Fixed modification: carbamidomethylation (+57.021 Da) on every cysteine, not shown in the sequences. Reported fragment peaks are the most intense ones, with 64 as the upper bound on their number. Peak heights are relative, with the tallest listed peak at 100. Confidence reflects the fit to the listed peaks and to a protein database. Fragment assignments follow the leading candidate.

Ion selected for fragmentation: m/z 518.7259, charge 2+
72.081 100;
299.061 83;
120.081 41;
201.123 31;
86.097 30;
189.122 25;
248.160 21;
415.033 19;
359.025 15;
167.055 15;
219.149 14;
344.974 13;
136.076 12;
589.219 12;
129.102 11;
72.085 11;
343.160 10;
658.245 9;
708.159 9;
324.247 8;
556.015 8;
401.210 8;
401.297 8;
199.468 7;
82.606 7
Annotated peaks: 189.122 = y2 +VA; 343.160 = b3 +DLN; 589.219 = b5 +MD; 201.123 = a2; 72.081 = Imm-V; 86.097 = Imm-L/I
Rank 1: DLNMDCVVA 0.50

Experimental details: Conditions of this sample: strain: C57BL/6J; material: feces; treatment: 20% casein protein diet. The protease used was trypsin. For these measurements the instrument was Q Exactive HF and fragmentation was done by HCD.